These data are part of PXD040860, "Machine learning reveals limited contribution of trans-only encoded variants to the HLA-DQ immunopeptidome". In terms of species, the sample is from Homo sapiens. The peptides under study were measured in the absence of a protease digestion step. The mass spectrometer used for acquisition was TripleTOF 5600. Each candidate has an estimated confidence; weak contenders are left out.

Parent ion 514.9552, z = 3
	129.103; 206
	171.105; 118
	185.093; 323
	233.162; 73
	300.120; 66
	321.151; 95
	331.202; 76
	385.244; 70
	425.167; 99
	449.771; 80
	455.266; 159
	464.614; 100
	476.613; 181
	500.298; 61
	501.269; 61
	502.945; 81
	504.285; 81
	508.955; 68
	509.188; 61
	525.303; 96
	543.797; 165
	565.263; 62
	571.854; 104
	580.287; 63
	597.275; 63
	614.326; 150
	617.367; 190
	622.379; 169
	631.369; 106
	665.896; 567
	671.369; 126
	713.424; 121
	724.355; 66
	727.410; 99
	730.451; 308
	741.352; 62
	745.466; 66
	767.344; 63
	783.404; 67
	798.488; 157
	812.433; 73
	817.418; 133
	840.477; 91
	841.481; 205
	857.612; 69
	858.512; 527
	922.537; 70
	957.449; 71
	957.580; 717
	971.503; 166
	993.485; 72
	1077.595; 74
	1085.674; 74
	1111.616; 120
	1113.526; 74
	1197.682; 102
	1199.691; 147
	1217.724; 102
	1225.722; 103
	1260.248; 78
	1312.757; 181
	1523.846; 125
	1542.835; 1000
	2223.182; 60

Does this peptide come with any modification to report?
Nope.

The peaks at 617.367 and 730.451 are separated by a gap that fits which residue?
The gap is 113.084, which matches leucine or isoleucine (L/I), residue mass 113.084.

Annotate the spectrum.
y(5) 617.367, y(6) 730.451, y(7) 858.512, y(8) 957.580, y(9) 1085.674, y(10)++ 571.854, y(11)++ 622.379, y(12)++ 665.896, y(13)+++ 476.613, b(3) 300.120, y(6)-NH3 713.424, y(7)-NH3 841.481, y(12)-H2O 1312.757, a(2) 185.093, p-H2O+++ 508.955

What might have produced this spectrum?
DPSTGKVQLTRDII
Posterior probability: 0.99